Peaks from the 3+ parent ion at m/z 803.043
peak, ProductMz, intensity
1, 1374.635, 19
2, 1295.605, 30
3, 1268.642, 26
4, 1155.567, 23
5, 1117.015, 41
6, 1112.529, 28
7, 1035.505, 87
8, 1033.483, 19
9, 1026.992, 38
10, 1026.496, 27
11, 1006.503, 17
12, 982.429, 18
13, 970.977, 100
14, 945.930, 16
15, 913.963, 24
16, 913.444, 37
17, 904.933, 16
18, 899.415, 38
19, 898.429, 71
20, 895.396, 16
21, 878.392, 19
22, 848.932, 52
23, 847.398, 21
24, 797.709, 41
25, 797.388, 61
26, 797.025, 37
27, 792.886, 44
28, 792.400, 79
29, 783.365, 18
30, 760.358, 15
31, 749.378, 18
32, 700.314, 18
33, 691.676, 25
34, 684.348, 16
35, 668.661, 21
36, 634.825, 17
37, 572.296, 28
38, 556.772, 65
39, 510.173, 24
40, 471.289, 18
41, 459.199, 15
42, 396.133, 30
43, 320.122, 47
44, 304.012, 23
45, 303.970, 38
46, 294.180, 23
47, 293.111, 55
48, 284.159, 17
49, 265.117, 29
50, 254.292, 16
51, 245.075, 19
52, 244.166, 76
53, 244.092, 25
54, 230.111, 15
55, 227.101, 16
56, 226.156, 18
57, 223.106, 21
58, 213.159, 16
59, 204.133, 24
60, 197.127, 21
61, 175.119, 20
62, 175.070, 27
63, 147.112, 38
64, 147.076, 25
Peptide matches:
- SSYEDELSEVLEKPNDQAEPK	99%
Calculated mass: 2406.1074 Da | Bonds covered: 12 of 20 | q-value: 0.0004 | Neutral mass: 2406.107 Da | Cleavage: one end was not made by the enzyme
Assigned peaks: y1+ at 147.112, y2+ at 244.166, y5+ at 572.296, y8+ at 898.429, y10+ at 1155.567, y11+ at 1268.642, y11++ at 634.825, y14++ at 792.400, y15++ at 848.932, y17++ at 970.977, y18++ at 1035.505, y19++ at 1117.015, b2+ at 175.070, b17++ at 982.429, y2-H2O+ at 226.156, y7-H2O+ at 783.365, y16-NH3++ at 904.933, y18-H2O++ at 1026.496, y18-NH3++ at 1026.992, b3-H2O+ at 320.122, a2+ at 147.076, precursor-H2O+++ at 797.025, internal VL at 213.159, internal EP at 227.101, internal DQ at 244.092, internal ED at 245.075, internal YE-CO at 265.117, internal YE at 293.111

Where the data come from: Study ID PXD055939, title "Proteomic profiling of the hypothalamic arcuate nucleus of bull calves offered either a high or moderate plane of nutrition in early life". Organism: Bos taurus. Sample conditions: material: hypothalamic arcuate nucleus. Proteins were proteolysed with trypsin. Instrument: Q Exactive HF; fragmentation: HCD.